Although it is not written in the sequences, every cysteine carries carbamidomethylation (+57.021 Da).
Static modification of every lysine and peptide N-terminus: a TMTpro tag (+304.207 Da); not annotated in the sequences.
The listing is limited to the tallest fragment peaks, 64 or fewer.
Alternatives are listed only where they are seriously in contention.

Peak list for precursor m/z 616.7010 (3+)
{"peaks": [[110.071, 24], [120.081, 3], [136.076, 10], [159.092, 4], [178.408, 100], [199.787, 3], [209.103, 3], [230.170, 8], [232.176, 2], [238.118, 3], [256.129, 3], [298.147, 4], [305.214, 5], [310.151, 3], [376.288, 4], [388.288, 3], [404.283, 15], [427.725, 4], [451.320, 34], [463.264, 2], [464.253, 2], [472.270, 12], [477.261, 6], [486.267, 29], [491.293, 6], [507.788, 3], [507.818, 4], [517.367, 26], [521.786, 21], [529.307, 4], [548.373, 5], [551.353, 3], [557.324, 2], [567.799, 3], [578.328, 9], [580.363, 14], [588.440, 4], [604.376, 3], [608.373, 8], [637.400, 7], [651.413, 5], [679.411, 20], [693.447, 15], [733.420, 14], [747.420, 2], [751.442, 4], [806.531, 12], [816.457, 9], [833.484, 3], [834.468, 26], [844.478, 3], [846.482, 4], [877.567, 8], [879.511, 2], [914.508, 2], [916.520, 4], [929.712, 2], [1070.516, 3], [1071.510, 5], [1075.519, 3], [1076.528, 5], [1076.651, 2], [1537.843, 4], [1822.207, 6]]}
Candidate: WLETHALLEK - firm
Modifications: only the fixed ones
Elemental formula: C74[13C]14H140N16[15N]4O22
Calculated monoisotopic mass: 1847.0802 Da
Precursor mass error: +0.5 ppm
Matched intensity: 47%
Cleavages seen: 9 of 9
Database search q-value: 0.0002
Species: Homo sapiens
Order not fixed by the main ion series: none
Ions assigned:
- 451.320: y1
- 486.267: b5++
- 834.468: b4
- 110.071: immonium H
- 521.786: b6++
- 679.411: y9++
- 693.447: y3
- 580.363: y2
- 733.420: b3
- 806.531: y4
- 578.328: b7++
- 816.457: b4-H2O
- 877.567: y5
- 477.261: b5-H2O++
- 491.293: b1
- 305.214: whole tag
- 507.818: y6++
- 159.092: immonium W
- 310.151: THA internal
- 604.376: b2
- 209.103: HA internal

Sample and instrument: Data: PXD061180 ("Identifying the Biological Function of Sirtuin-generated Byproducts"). Organism: Homo sapiens. Conditions of this sample: strain: HCT116; material: cell lysate; extract: soluble fraction after 48-58 °C heat gradient; multiplexed treatments: water control, O-acetyl-ADP-ribose, ADP-ribose, nicotinamide, NAD, AMP (1 mM each). Enzyme: trypsin. Instrument = Orbitrap Fusion Lumos; fragmentation = HCD.